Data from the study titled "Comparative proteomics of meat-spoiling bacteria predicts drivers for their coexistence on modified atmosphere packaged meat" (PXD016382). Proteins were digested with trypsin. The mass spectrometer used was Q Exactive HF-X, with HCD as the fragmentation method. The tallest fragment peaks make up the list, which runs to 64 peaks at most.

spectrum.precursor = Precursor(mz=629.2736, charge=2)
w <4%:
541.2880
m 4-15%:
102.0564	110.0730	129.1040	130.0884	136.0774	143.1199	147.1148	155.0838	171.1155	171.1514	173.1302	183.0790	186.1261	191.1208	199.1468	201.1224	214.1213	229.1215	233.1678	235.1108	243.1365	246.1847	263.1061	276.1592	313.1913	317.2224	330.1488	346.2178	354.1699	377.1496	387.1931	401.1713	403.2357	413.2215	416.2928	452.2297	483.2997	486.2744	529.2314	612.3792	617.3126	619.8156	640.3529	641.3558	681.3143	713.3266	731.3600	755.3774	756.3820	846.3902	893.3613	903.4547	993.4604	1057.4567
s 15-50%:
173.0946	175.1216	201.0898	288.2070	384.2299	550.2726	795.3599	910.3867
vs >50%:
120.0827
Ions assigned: y1+ +R 175.1216, y2+ +I 288.2070, y3+ +D 403.2357, y4+ +M(+15.99) 550.2726, y5+ +M 681.3143, y6+ +N 795.3599, y7+ +D 910.3867, y8+ +F 1057.4567, y8++ 529.2314, b2+ +EA 201.0898, y4-CH4SO+ 486.2744, y5-CH4SO+ 617.3126, y6-CH4SO+ 731.3600, y7-CH4SO+ 846.3902, y7-NH3+ 893.3613, y8-CH4SO+ 993.4604, b2-H2O+ 183.0790, b3-H2O+ 330.1488, a1+ 102.0564, a2+ 173.0946, internal DI 229.1215, internal FD-CO 235.1108, internal FD 263.1061, internal FDN 377.1496, immonium F 120.0827
Potential peptides:
1. EAFDNMM(+15.99)DIR (strong, 95%)
Mods: oxidation on M7; Matched intensity: 55%; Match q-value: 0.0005; Precursor neutral mass: 1256.533 Da